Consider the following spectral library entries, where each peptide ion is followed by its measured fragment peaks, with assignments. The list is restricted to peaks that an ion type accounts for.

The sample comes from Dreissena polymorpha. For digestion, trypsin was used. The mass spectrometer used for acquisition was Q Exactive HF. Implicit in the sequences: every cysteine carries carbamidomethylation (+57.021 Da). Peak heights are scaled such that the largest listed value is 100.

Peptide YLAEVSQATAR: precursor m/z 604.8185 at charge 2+
84.045 / 5 imm E-H2O
86.097 / 54 imm L/I
101.071 / 4 imm Q
136.076 / 99 imm Y
158.092 / 4 y1-NH3
173.092 / 4 AT internal
175.119 / 23 y1
185.128 / 5 LA internal
201.087 / 13 AE internal
216.097 / 4 SQ internal
249.160 / 100 a2
277.154 / 40 b2
347.199 / 3 y3
348.189 / 17 b3
546.299 / 5 y5
633.330 / 47 y6
732.399 / 41 y7
861.447 / 26 y8
862.435 / 5 b8
932.482 / 82 y9
1045.561 / 4 y10
Estimated probability: 0.99

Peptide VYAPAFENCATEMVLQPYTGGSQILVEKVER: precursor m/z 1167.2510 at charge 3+
242.150 / 4 LQ internal
261.123 / 6 PY internal
263.139 / 34 b2
304.161 / 4 y2
316.166 / 6 b3-H2O
334.177 / 9 b3
362.171 / 3 PYT internal
387.202 / 3 APAF internal
445.207 / 7 PAFE internal
531.331 / 10 y4
559.251 / 6 PAFEN internal
660.369 / 8 y5
759.432 / 9 y6
829.444 / 3 y15-H2O²⁺
838.458 / 32 y15²⁺
872.525 / 15 y7
893.476 / 3 y16-H2O²⁺
893.974 / 11 y16-NH3²⁺
985.611 / 9 y8
1257.714 / 9 y11
1314.738 / 23 y12
1415.786 / 23 y13
1578.843 / 8 y14
1583.764 / 6 y28²⁺
1658.872 / 7 y15-NH3
1675.902 / 100 y15
1786.933 / 6 y16-NH3
1803.982 / 12 y16
1917.046 / 10 y17
Estimated probability: 0.99